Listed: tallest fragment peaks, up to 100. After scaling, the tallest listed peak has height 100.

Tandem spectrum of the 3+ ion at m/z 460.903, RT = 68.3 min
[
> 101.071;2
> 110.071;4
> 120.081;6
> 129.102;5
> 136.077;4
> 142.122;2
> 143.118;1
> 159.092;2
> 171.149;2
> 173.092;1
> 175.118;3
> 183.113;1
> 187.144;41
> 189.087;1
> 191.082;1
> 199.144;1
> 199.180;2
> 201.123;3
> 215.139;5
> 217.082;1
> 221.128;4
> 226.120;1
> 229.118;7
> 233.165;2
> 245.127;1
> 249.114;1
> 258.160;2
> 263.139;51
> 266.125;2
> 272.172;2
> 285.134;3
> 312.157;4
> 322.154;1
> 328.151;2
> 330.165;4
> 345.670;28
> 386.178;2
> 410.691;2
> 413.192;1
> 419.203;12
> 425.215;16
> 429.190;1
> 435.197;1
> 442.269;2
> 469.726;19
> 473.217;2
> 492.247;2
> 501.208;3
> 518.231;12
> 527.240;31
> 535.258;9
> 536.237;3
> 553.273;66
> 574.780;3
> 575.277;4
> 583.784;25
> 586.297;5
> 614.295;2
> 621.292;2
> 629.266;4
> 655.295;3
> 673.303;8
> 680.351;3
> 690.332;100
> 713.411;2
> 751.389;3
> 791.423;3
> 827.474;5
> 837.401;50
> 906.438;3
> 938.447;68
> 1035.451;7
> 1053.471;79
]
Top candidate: TIIDTFHQYSR, 99%
Chemical formula: C62H93N17O19; Monoisotopic mass: 1379.6834 Da; Cleavages seen: 8 of 10; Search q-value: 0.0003; Protein's organism: Mus musculus; Cleavage: one end was not made by the enzyme
Assigned peaks: 690.332 y5, 1053.471 y8, 938.447 y7, 553.273 y4, 837.401 y6, 187.144 a2, 527.240 y8²⁺, 345.670 y5²⁺, 583.784 y9²⁺, 469.726 y7²⁺, 425.215 y3, 419.203 y6²⁺, 518.231 y8-H2O²⁺, 535.258 y4-H2O, 673.303 y5-NH3, 229.118 int ID, 120.081 immonium F, 215.139 b2, 330.165 int IDT, 110.071 immonium H, 312.157 int IDT-H2O, 136.077 immonium Y, 285.134 int FH, 501.208 int DTFH, 175.118 y1, 201.123 int ID-CO, 574.780 y9-H2O²⁺, 266.125 int HQ, 101.071 immonium Q, 410.691 y6-NH3²⁺, 217.082 int DT, 245.127 y2-NH3, 429.190 int HQY, 413.192 int FHQ, 189.087 int DT-CO

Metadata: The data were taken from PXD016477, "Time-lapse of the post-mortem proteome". Biological source: Mus musculus. Sample conditions: strain: CBB6F1; material: mandible (dentary); genotype: wild type; treatment: post-mortem at 21 °C; time: 24 h post-mortem. Enzymatic digestion was performed using trypsin. Spectra were acquired on Q Exactive.